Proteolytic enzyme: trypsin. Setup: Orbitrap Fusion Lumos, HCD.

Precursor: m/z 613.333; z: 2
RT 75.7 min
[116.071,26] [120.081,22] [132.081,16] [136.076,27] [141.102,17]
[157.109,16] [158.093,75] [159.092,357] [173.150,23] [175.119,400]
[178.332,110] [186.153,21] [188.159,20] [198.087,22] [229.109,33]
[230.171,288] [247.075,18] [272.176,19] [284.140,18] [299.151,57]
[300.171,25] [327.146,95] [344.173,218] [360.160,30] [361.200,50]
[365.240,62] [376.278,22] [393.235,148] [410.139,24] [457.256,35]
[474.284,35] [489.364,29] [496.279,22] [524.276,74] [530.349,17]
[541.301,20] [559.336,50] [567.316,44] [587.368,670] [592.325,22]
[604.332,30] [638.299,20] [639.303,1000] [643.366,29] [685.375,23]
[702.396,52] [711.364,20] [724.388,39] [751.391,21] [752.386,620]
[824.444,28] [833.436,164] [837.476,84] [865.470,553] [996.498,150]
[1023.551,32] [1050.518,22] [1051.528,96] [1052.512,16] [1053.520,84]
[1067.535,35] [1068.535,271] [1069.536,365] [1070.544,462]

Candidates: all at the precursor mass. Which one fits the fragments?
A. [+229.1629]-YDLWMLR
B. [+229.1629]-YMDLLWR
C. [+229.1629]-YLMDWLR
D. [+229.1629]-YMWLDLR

Candidate B: [+229.1629]-YMDLLWR.

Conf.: firm
Annotated peaks: 175.12 y_1 +R, 361.20 y_2 +W, 474.28 y_3 +L, 587.37 y_4 +L, 702.40 y_5 +D, 833.44 y_6 +M, 393.24 b_1 +[+229.1629]-Y, 524.28 b_2 +M, 639.30 b_3 +D, 752.39 b_4 +L, 865.47 b_5 +L, 157.11 y_1-H2O, 158.09 y_1-NH3, 344.17 y_2-NH3, 457.26 y_3-NH3, 685.38 y_5-NH3, 365.24 a_1, 496.28 a_2, 724.39 a_4, 837.48 a_5, 604.33 precursor-H2O(2+), 247.08 internal-MD, 272.18 internal-LW-CO, 300.17 internal-LW, 360.16 internal-MDL, 136.08 immonium Y, 159.09 immonium W, 230.17 cleaved tag